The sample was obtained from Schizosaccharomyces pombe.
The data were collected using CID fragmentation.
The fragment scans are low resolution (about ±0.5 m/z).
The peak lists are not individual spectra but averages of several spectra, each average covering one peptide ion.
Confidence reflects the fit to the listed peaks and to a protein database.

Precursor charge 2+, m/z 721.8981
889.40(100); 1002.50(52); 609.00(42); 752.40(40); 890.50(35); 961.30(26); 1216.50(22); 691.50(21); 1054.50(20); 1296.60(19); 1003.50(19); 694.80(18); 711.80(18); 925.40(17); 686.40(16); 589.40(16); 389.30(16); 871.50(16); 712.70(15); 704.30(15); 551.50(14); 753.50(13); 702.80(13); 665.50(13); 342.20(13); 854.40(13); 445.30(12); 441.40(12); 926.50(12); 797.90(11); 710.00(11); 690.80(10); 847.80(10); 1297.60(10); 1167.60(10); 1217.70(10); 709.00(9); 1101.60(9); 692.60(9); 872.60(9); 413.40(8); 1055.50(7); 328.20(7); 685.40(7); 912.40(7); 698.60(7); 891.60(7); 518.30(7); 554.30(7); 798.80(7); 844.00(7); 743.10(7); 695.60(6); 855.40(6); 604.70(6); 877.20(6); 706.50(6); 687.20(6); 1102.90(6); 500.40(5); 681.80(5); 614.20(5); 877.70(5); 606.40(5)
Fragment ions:
mz,ion
342.20,b3
389.30,y3
413.40,a4
441.40,b4
445.30,y7++
518.30,y4
551.50,y9++
554.30,b5
589.40,y5
609.00,y10++
665.50,y11++
691.50,b6
692.60,b6 isotope
752.40,y6
753.50,y6 isotope
854.40,b7
855.40,b7 isotope
871.50,y7-H2O
872.60,y7-H2O isotope
889.40,y7
890.50,y7 isotope
925.40,b8
926.50,b8 isotope
1002.50,y8
1003.50,y8 isotope
1054.50,b9
1055.50,b9 isotope
1101.60,y9
1167.60,b10
1216.50,y10
1217.70,y10 isotope
1296.60,b11
1297.60,b11 isotope
Top candidate: LLDVLHYAELEK (confident)
Mods: none; Backbone bonds with an ion: 11 of 11